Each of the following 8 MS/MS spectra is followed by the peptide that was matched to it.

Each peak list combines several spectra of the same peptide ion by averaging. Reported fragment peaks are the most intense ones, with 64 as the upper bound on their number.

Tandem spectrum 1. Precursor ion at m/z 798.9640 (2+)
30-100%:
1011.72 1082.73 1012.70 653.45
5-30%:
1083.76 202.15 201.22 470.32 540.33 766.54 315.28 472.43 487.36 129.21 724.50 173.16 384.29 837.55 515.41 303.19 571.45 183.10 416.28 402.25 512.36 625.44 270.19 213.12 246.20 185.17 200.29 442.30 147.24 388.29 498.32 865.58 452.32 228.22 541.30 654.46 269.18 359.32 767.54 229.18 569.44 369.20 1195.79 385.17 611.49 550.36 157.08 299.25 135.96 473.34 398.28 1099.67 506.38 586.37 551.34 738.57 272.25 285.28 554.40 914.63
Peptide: VTSNIAPDLDVLIVK
How sure: 99%
Mods: none; Chemical formula: C72H125N17O23; Calculated mass: 1595.9134 Da
Assignments:
ion	m/z
y9	1011.72
y10	1082.73
y9 iso1	1012.70
y10 iso1	1083.76
b2	201.22
y4	472.43
a5	487.36
y1-H2O	129.21
a2	173.16
b4-H2O	384.29
b5	515.41
y5	571.45
b2-H2O	183.10
b4	402.25
b3-H2O	270.19
y2	246.20
y1	147.24
b5-NH3	498.32
y2-H2O	228.22
y3	359.32
b6-NH3	569.44
y11	1195.79
y4 iso1	473.34
y9^2+	506.38
b6	586.37
y5-NH3	554.40
y8	914.63

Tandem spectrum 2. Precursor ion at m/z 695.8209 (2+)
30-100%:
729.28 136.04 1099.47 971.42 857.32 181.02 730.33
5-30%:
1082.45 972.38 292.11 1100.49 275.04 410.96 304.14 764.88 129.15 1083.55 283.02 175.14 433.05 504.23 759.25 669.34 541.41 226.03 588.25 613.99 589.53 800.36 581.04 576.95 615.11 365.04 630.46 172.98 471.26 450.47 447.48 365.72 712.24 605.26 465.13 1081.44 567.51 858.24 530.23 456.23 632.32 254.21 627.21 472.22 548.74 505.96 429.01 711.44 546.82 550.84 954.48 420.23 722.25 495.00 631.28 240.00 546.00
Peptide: YQQNGAPQAEER
How sure: 99%
Mods: none; Chemical formula: C57H87N19O22; Calculated mass: 1389.6273 Da
Assignments:
ion	m/z
y6	729.28
y10	1099.47
y9	971.42
y8	857.32
y6 iso1	730.33
y10-NH3	1082.45
y9 iso1	972.38
b2	292.11
y10 iso1	1100.49
b2-NH3	275.04
y2	304.14
y10-NH3 iso1	1083.55
y1	175.14
y3	433.05
y4	504.23
b7	759.25
y10-H2O^2+	541.41
y7	800.36
y6-NH3	712.24
y10-H2O	1081.44
y8 iso1	858.24
y5	632.32
y6-H2O	711.44
y9-NH3	954.48
b3	420.23

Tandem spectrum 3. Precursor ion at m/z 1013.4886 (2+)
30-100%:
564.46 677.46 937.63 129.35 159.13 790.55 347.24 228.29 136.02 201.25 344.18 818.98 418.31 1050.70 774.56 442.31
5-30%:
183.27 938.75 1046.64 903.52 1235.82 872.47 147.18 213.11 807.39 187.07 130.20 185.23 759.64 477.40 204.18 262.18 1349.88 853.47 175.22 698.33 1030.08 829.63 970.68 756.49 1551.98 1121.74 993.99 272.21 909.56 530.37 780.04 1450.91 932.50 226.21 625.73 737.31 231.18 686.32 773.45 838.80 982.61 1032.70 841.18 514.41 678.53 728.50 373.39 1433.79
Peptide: WC[+57.0215]QTTNNALFLLSTNDK
How sure: 99%
Mods: carbamidomethylation on C2; Chemical formula: C88H136N24O29S; Calculated mass: 2024.9626 Da
Assignments:
ion	m/z
y5	564.46
y6	677.46
y8	937.63
y1-H2O	129.35
y7	790.55
b2	347.24
y9	1050.70
y8 iso1	938.75
y11	1235.82
y1	147.18
y4	477.40
y2	262.18
y12	1349.88
y14	1551.98
y10	1121.74
y13	1450.91
b6-H2O	773.45
y9-H2O	1032.70
y6 iso1	678.53
y13-NH3	1433.79

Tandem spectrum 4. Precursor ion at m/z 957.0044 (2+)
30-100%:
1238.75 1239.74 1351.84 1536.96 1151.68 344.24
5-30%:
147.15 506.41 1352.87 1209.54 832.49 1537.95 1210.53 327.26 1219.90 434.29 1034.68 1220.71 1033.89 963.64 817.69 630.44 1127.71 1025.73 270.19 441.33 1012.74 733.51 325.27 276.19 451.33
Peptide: YNVGQISSTQLTDVIFK
How sure: 99%
Mods: none; Chemical formula: C86H137N21O28; Calculated mass: 1911.9942 Da
Assignments:
ion	m/z
y11	1238.75
y11 iso1	1239.74
y12	1351.84
y14	1536.96
y10	1151.68
y1	147.15
y4	506.41
y12 iso1	1352.87
b8-NH3	832.49
y14 iso1	1537.95
b4	434.29
y8	963.64
y2-H2O	276.19

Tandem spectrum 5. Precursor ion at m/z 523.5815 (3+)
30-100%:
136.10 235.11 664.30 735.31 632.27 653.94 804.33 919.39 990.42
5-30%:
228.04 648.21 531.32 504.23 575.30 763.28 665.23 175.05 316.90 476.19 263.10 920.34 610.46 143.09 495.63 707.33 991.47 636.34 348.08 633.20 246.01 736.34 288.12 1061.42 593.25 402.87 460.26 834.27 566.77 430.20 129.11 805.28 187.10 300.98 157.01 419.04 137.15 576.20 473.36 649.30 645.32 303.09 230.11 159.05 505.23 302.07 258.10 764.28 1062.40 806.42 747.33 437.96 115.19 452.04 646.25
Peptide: VYSSAAADGDGAGSGKR
How sure: 99%
Mods: none; Chemical formula: C63H101N21O26; Calculated mass: 1567.7227 Da
Assignments:
ion	m/z
imm(Y)	136.10
a2	235.11
y16^2+	735.31
y7	632.27
y15^2+	653.94
y9	804.33
y10	919.39
y11	990.42
y12^2+	531.32
y5	504.23
y6	575.30
y1	175.05
b2	263.10
y10 iso1	920.34
y14^2+	610.46
y11^2+	495.63
y11 iso1	991.47
y7 iso1	633.20
y6^2+	288.12
y12	1061.42
y9^2+ or b9-H2O^2+	402.87
y10^2+ or b10-H2O^2+	460.26
y13^2+	566.77
y4-NH3	430.20
y9 iso1	805.28
y6 iso1	576.20
y2	303.09
y5 iso1	505.23
y12 iso1	1062.40
y8	747.33

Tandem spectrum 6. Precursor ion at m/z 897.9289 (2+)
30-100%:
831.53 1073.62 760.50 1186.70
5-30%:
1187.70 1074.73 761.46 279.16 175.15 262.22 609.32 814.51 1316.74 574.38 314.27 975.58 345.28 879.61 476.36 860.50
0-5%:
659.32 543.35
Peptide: YDNSELELASIEQQR
How sure: 90%
Mods: none; Chemical formula: C75H119N21O30; Calculated mass: 1793.8432 Da
Assignments:
ion	m/z
y7	831.53
y9	1073.62
y6	760.50
y10	1186.70
y10 iso1	1187.70
y9 iso1	1074.73
y6 iso1	761.46
b2	279.16
y1	175.15
b2-NH3	262.22
b5	609.32
y7-NH3	814.51
y4-NH3	543.35

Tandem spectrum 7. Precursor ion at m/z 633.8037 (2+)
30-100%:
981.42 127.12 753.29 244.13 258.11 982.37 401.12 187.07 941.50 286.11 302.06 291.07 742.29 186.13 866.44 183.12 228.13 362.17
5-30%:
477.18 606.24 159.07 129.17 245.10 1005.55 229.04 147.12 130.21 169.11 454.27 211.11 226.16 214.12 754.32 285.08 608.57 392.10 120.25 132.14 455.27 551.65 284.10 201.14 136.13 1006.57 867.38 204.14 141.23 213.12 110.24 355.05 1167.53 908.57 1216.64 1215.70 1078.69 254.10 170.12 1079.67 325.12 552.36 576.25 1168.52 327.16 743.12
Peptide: VWDIFEDASGK
How sure: 99%
Mods: none; Chemical formula: C58H83N13O19; Calculated mass: 1265.5928 Da
Assignments:
ion	m/z
y9	981.42
y7	753.29
a2	258.11
y9 iso1	982.37
b3	401.12
y2-NH3	187.07
b2	286.11
y3	291.07
y2-H2O	186.13
y8	866.44
y4	362.17
y5	477.18
y6	606.24
imm(W)	159.07
y1	147.12
y7 iso1	754.32
y8 iso1	867.38
y2	204.14
y10	1167.53
y10 iso1	1168.52

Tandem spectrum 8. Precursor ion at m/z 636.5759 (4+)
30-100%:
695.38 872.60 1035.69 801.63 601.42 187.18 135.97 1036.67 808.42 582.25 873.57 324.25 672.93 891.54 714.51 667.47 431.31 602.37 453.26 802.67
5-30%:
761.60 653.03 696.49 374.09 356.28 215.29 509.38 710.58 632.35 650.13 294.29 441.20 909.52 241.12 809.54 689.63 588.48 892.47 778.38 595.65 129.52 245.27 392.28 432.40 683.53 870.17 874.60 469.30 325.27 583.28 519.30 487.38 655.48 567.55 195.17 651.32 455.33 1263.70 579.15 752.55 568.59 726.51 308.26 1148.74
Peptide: WHEELITIEEDLYASLGLHFK
How sure: 99%
Mods: none; Chemical formula: C119H175N27O35; Calculated mass: 2542.2744 Da
Assignments:
ion	m/z
b5	695.38
y8	872.60
y9	1035.69
y7	801.63
y5	601.42
imm(Y)	135.97
y9 iso1	1036.67
b6	808.42
b4	582.25
y8 iso1	873.57
b2	324.25
b7-H2O	891.54
y6	714.51
y3	431.31
y5 iso1	602.37
b3	453.26
y7 iso1	802.67
y13^2+	761.60
y2	294.29
b7	909.52
b6 iso1	809.54
b11-H2O^2+	689.63
b7-H2O iso1	892.47
b4 iso1	583.28
b7^2+	455.33
y11	1263.70
y13-H2O^2+	752.55
y10	1148.74

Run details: The biological material was derived from Zea mays. Which fragmentation method? HCD. Expect fragment mass errors of up to 0.5 m/z.